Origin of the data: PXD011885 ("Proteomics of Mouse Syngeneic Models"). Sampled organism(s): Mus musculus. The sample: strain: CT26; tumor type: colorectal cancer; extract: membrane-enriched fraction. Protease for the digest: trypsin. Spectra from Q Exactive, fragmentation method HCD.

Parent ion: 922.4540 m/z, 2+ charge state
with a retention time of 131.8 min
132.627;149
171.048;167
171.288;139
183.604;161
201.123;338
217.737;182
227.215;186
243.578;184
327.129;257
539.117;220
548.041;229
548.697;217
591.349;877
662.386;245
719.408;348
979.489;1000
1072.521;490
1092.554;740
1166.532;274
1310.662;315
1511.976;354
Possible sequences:
  SIFGESMIEMGAPFSLK | 90%
Modifications: none
Elemental formula: C83H130N18O25S2
Monoisotopic mass: 1842.8896 Da
Bond coverage: 5 of 16
Source protein: Prostaglandin G/H synthase 1 (Ptgs1, P22437)
Residues: 518-534
Taxon: Mus musculus
Measured neutral mass: 1842.893 Da
Cleavage: one end was not made by the enzyme
Order taken from the database: S1-I2, F3-I8, E9-M10, P13-K17
Explained peaks: {"y5": 591.35, "y6": 662.39, "y7": 719.41, "y9": 979.49, "b2": 201.12}